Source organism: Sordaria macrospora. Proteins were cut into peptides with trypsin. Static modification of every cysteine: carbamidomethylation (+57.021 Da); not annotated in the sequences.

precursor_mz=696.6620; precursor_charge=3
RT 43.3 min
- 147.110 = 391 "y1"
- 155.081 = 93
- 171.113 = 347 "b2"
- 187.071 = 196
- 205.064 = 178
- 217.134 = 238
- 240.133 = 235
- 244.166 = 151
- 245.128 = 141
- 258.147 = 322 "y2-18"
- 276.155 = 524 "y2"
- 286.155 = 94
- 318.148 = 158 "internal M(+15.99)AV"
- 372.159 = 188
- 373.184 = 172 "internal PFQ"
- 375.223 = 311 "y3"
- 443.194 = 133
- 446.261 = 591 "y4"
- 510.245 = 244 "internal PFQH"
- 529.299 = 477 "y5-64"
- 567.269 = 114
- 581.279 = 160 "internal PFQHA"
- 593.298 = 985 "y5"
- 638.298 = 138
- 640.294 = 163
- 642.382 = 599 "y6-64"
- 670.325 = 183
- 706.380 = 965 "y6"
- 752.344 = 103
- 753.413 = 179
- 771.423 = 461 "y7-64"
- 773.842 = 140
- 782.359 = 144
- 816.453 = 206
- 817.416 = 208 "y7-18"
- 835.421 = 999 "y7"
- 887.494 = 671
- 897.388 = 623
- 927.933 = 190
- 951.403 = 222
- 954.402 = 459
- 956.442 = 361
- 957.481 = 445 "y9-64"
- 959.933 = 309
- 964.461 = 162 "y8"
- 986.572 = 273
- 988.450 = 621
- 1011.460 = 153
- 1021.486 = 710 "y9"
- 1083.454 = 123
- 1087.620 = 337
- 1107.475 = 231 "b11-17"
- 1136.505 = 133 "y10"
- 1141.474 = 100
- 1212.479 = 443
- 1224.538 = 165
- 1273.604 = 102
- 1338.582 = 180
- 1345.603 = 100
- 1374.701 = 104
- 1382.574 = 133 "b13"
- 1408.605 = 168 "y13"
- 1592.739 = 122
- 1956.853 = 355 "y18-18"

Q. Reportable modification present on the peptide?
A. Yes, as follows: oxidation on M15.

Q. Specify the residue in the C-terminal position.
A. Lysine [K].

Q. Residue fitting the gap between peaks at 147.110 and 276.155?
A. The residue matching the gap of 129.045 is glutamate (E), residue mass 129.043.

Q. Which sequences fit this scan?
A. LGPFQHANSDGEEIM(+15.99)AVEK
Probability correct: 99%

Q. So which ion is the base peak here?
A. Ion y7 is the peak at m/z 835.421: the last 7 residues (EIMAVEK), charge 1+.

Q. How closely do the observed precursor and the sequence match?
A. We calculate m/z 696.6616, so the error is +0.6 ppm.

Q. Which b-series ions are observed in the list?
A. b2 and b13.